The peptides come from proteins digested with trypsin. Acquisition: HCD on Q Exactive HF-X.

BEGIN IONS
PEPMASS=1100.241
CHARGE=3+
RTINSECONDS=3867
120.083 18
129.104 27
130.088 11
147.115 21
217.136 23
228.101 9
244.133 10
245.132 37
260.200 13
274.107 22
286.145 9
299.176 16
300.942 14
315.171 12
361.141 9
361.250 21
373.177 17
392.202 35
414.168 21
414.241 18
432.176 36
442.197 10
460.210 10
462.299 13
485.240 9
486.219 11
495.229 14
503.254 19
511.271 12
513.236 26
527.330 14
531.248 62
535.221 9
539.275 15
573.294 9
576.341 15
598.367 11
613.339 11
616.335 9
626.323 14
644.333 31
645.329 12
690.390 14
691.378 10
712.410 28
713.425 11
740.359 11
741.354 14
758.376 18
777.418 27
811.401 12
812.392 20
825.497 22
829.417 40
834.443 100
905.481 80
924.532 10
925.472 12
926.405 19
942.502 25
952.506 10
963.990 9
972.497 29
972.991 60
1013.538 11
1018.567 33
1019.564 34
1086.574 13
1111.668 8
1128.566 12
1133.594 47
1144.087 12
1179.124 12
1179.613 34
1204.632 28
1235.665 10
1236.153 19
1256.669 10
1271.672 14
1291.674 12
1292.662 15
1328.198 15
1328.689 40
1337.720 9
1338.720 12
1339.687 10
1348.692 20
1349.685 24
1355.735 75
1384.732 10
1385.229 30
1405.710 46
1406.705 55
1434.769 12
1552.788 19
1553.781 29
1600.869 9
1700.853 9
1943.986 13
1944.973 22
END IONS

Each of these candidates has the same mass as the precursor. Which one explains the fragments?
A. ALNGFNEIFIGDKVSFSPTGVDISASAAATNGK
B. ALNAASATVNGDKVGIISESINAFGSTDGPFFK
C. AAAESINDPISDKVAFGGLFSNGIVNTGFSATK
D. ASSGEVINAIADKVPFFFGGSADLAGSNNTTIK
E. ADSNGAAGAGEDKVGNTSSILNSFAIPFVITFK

Final answer: D, ASSGEVINAIADKVPFFFGGSADLAGSNNTTIK.

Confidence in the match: very strong, 99%
Matched peaks: 120.083 = Imm-F, 129.104 = y1-18, 130.088 = y1-17, 147.115 = y1, 217.136 = int PF-28, 228.101 = b3-18, 244.133 = int DK, 245.132 = int PF, 260.200 = y2, 274.107 = int SGE, 286.145 = int GEV, 299.176 = int INA, 315.171 = int ADK, 361.141 = int SSGE, 361.250 = y3, 373.177 = int SGEV, 392.202 = int PFF, 414.168 = b5-18, 414.241 = int ADKV, 432.176 = b5, 462.299 = y4, 503.254 = a6, 513.236 = b6-18, 531.248 = b6, 539.275 = int PFFF, 576.341 = y5, 616.335 = a7, 626.323 = b7-18, 644.333 = b7, 690.390 = y6, 741.354 = b8-17, 758.376 = b8, 777.418 = y7, 811.401 = b9-18, 812.392 = b9-17, 829.417 = b9, 834.443 = y8, 905.481 = y9, 925.472 = b10-17, 942.502 = b10, 963.990 = y19-17^2, 972.497 = y19^2, 972.991 = y19^2 isotope, 1013.538 = b11, 1018.567 = y10, 1019.564 = y10 isotope, 1128.566 = b12, 1133.594 = y11, 1204.632 = y12, 1235.665 = y24^2, 1256.669 = b13, 1291.674 = y13, 1328.198 = y26^2, 1328.689 = y26^2 isotope, 1337.720 = b14-18, 1338.720 = b14-17, 1348.692 = y14, 1349.685 = y14 isotope, 1355.735 = b14, 1384.732 = y27^2, 1385.229 = y27^2 isotope, 1405.710 = y15, 1406.705 = y15 isotope, 1434.769 = b15-18, 1552.788 = y16, 1553.781 = y16 isotope, 1943.986 = y19